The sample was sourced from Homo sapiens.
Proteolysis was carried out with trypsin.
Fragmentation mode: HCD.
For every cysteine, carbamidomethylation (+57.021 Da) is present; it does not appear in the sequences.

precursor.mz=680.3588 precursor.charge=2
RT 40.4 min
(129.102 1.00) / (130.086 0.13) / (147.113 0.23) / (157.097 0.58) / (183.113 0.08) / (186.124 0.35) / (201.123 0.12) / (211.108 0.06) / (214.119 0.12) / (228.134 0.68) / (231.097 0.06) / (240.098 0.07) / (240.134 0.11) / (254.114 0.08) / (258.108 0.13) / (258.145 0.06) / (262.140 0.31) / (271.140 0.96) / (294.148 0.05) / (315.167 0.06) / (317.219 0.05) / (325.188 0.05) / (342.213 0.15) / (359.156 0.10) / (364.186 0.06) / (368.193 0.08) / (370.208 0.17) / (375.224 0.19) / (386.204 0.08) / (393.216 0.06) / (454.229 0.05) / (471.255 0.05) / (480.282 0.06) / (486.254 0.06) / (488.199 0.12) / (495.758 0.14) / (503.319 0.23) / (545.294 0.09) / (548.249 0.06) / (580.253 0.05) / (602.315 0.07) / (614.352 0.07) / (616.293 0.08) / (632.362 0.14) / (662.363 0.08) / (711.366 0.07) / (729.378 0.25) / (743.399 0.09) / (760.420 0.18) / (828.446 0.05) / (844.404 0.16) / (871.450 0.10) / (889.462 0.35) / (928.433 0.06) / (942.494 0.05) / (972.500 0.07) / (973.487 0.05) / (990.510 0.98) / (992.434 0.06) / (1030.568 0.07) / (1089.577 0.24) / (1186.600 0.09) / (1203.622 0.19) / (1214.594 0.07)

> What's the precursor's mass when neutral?
Neutral mass: 1358.703 Da; formula: (m/z − 1.00728) × 2.

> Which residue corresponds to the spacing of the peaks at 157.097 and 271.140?
The residue matching the gap of 114.043 is asparagine (N), residue mass 114.043.

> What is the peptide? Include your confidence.
[+43.0058]-LNVTEQEKIDK, probability 0.99

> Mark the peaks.
129.102 a1; 130.086 y1-NH3; 147.113 y1; 157.097 b1; 183.113 int VT-H2O; 186.124 int NV-CO; 201.123 int VT; 214.119 int NV; 231.097 int TE; 240.098 int EQ-H2O; 240.134 int EK-H2O; 254.114 b2-NH3; 258.108 int EQ; 258.145 int EK; 262.140 y2; 271.140 b2; 315.167 int NVT; 342.213 a3; 359.156 int TEQ; 368.193 int QEK-H2O; 370.208 b3; 375.224 y3; 386.204 int QEK; 454.229 b4-NH3; 471.255 b4; 486.254 int EKID; 488.199 int TEQE; 495.758 y8²⁺; 503.319 y4; 545.294 y9²⁺; 602.315 y10²⁺; 614.352 y5-H2O; 632.362 y5; 743.399 y6-NH3; 760.420 y6; 871.450 y7-H2O; 889.462 y7; 972.500 y8-H2O; 973.487 y8-NH3; 990.510 y8; 1089.577 y9; 1186.600 y10-NH3; 1203.622 y10

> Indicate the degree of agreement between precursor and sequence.
Referenced to the computed m/z of 680.3594, the error is -0.8 ppm.

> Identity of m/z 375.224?
Ion y3 is the peak at m/z 375.224: the last 3 residues (IDK), charge 1+.

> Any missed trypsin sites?
1; cleavage was missed after K8.

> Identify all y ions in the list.
y1, y2, y3, y4, y5, y6, y7, y8, y9 and y10.